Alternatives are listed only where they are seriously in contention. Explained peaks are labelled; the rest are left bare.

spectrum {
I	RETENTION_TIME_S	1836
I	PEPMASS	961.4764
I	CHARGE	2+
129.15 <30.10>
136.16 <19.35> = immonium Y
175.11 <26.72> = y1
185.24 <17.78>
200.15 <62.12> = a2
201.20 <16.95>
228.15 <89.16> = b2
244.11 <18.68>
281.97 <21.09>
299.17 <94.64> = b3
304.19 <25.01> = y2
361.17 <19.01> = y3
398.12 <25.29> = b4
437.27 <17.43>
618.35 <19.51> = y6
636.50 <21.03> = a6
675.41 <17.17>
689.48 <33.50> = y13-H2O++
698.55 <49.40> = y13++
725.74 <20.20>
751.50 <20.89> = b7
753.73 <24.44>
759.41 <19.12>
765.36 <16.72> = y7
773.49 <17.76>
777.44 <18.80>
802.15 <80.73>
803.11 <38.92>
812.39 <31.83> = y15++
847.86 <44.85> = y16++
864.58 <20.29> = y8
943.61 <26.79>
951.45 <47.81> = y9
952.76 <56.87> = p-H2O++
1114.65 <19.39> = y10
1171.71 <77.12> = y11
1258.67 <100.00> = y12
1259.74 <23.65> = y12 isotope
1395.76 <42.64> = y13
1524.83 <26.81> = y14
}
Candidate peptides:
#1 NIAVEHSGYSVFTGVGER, 99%
Chemical formula: C84H128N24O28 | Calculated monoisotopic mass: 1920.9330 Da | Bond coverage: 14 of 17 | Source protein: ATP synthase subunit beta (atpD, P57124) | Stretches of unproven order: N1-I2, T13-V15

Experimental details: organism=Buchnera aphidicola str. APS (Acyrthosiphon pisum). Buchnera cells isolated from pea aphids, lysed (lysozyme, EDTA, Triton, DNase), pH 10, 5000g spins, 30,000g pellet in TET buffer; SDS-PAGE bands excised; C18 nanoLC-MS/MS on Orbitrap Fusion, HCD; SEQUEST/Proteome Discoverer. The sample: strain: APS (symbiont of Acyrthosiphon pisum); material: Buchnera cells isolated from pea aphids; host: Acyrthosiphon pisum line LSR1, 4th instar. Proteins were cut into peptides with trypsin. Note that the instrument was Orbitrap Fusion. The fragment scans are low resolution (about ±0.5 m/z).